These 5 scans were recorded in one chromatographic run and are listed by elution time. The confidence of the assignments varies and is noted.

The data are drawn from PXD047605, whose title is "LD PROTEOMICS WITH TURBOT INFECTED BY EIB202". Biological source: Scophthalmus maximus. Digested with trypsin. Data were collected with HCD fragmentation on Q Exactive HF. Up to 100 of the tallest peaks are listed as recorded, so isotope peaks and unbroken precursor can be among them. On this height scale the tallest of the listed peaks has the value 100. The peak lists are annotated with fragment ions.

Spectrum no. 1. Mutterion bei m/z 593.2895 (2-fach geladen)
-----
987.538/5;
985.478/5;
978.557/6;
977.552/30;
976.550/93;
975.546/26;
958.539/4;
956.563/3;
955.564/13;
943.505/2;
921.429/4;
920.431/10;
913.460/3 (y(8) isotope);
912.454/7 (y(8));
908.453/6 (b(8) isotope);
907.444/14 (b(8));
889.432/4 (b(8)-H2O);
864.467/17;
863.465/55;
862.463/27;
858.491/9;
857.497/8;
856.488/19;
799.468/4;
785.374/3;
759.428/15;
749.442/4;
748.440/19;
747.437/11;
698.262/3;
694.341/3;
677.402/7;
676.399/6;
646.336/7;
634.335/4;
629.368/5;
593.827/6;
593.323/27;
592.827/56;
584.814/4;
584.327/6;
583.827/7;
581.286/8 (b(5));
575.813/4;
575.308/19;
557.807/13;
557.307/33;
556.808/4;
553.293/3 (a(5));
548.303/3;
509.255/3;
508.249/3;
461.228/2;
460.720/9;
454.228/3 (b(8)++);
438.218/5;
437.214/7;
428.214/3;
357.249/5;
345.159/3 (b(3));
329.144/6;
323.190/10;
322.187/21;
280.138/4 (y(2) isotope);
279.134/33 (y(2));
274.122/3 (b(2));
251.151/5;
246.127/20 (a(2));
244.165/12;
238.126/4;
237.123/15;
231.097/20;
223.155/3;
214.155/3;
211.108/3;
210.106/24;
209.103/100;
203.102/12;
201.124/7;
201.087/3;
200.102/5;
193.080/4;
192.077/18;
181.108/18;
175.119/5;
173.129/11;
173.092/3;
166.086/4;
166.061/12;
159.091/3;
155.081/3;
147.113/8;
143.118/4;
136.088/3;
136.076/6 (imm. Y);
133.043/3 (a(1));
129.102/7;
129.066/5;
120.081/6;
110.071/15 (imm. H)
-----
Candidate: C(cam)IAVHPTQPY
Confidence: likely, 65%
Neutral mass: 1184.564 Da

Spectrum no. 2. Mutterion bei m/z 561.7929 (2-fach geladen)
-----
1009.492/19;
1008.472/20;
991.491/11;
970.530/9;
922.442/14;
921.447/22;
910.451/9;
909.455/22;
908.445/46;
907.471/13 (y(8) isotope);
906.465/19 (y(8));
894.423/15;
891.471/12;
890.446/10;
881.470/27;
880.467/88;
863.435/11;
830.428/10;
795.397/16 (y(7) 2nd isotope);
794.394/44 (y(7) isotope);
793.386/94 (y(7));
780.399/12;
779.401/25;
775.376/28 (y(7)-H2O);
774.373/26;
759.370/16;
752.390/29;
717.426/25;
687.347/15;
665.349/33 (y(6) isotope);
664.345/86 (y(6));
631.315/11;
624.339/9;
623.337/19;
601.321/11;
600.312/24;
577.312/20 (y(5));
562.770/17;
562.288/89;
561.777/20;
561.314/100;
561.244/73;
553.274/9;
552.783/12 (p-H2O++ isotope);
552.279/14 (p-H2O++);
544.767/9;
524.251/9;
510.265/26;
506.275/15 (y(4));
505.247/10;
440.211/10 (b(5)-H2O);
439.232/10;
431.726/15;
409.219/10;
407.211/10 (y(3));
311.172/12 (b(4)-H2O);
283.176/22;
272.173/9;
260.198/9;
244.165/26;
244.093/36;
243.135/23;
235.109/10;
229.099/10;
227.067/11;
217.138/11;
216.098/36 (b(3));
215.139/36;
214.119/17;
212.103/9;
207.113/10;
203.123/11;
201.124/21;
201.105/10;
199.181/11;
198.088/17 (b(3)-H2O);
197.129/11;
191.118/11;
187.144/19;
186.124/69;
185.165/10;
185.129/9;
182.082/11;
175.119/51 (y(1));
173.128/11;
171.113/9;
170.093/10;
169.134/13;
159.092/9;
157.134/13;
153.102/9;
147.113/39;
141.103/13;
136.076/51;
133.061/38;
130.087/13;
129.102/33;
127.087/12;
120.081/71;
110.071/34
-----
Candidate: GGTLESAVTMR selected as M+1
Confidence: probable, 90%
Modifications: none
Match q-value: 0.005
Neutral mass: 1121.571 Da (M+1 peak)

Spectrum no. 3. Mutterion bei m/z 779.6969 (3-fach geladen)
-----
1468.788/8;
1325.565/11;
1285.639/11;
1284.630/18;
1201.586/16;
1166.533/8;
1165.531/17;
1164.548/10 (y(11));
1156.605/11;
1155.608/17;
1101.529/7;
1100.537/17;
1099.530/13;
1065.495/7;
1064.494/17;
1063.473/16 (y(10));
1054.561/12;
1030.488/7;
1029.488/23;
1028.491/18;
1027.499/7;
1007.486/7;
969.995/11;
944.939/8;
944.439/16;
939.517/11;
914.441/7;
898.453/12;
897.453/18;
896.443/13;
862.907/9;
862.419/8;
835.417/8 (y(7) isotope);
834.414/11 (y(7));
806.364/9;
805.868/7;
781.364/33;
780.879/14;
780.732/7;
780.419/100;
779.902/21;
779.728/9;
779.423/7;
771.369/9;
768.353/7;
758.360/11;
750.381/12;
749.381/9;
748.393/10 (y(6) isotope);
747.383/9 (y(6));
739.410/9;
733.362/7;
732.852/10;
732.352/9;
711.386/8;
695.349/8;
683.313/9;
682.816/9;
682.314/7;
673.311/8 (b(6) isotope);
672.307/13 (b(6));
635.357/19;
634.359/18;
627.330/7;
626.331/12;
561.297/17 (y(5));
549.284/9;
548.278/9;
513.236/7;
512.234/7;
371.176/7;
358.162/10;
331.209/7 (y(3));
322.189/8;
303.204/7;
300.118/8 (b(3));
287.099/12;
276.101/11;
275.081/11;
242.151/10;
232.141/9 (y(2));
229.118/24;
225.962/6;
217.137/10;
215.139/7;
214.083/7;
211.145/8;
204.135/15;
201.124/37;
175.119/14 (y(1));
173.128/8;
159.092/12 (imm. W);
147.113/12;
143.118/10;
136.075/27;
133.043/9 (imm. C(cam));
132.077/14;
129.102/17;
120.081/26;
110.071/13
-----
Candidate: SDPLC(cam)VLQVC(cam)TGGDSWTEVGR selected as M+1
Confidence: probable, 90%
Modifications: carbamidomethylation on C5 and carbamidomethylation on C10
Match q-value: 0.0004
Neutral mass: 2336.069 Da (M+1 peak)

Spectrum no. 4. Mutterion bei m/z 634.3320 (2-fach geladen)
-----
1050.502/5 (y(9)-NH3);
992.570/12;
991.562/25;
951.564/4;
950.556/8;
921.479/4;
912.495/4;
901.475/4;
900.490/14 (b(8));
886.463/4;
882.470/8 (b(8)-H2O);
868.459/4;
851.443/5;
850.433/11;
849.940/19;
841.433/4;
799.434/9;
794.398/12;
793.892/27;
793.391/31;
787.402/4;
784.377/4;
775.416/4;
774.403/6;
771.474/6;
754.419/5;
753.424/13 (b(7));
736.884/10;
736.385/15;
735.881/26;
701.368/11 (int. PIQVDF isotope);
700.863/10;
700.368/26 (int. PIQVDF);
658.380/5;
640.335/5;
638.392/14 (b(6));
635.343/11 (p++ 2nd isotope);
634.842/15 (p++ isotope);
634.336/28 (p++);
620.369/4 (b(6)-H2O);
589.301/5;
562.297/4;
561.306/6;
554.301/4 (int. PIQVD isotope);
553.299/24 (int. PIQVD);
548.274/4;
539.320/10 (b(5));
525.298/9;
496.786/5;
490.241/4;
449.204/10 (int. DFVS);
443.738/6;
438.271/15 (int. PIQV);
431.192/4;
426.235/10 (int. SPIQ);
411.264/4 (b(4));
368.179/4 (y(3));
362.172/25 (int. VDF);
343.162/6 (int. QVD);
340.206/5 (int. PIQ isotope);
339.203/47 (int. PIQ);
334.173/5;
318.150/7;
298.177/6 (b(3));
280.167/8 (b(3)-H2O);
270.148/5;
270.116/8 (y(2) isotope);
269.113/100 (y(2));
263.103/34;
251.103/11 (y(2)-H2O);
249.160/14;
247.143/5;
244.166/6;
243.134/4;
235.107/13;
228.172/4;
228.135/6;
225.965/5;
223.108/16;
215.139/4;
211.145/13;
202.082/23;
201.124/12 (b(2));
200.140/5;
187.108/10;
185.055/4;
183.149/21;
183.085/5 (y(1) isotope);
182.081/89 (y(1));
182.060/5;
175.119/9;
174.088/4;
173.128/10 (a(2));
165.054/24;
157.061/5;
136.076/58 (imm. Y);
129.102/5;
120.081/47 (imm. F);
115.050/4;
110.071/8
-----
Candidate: LSPIQVDFVSY
Confidence: confident, 99%
Modifications: none
Precursor mass error: -0.1 ppm
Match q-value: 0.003
Neutral mass: 1266.649 Da

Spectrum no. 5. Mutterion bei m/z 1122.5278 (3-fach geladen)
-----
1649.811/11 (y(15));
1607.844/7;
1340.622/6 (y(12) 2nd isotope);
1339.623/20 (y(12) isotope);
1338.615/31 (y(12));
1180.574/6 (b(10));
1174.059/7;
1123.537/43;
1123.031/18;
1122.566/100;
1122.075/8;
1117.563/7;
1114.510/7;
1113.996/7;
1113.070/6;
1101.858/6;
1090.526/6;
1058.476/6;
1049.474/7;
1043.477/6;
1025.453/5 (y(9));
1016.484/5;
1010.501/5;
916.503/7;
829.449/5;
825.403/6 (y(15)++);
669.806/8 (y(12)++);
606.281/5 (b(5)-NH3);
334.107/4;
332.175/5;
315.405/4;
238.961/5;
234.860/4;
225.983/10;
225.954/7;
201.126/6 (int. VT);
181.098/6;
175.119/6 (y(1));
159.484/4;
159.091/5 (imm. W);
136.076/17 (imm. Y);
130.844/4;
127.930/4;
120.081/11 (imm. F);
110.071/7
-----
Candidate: QYFIAAEEEVWDYAPTLPTDGEADMFVTR selected as M+1
Confidence: possible, 60%
Neutral mass: 3364.562 Da (M+1 peak)